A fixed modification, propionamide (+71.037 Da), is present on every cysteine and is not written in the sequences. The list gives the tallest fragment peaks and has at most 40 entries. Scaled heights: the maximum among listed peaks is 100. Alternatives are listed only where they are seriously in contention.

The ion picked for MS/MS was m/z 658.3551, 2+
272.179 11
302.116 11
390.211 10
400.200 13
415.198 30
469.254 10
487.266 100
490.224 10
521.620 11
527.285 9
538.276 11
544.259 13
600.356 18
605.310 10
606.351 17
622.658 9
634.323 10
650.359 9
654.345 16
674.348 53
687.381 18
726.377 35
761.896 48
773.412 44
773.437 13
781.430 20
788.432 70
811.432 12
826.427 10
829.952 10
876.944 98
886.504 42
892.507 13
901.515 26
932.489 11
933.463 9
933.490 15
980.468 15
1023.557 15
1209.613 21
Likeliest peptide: LDWLTSIPWGK
ID confidence: 0.99
Modified residues: none | Molecular formula: C64H94N14O16 | Precursor mass error: -1.2 ppm | Intensity explained: 32% | Bond coverage: 6 of 10 | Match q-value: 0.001 | Protein match: Lon protease homolog, mitochondrial (LONP1, P36776) | Residues: 462-472 | Taxon: Homo sapiens | Order not fixed by the main ion series: L1-W3, W9-K11
Peak labels: y3 (390.21), y4 (487.27), y5 (600.36), y6 (687.38), y7 (788.43), y8 (901.52), b3 (415.20), y4-H2O (469.25), b7-H2O (811.43)

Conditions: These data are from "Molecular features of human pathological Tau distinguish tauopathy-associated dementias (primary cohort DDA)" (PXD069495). Organism(s): Homo sapiens. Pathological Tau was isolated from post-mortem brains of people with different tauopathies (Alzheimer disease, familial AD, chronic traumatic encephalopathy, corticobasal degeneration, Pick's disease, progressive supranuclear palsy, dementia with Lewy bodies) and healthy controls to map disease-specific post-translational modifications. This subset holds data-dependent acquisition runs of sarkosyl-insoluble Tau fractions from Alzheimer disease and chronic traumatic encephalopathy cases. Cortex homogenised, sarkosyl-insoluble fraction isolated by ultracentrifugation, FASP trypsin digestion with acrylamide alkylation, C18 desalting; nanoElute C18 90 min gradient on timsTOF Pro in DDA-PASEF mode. Experimental condition: material: cerebral cortex; clinical group: chronic traumatic encephalopathy; extract: sarkosyl-insoluble fraction. Peptides were generated by digestion with trypsin. For these measurements the instrument was timsTOF Pro.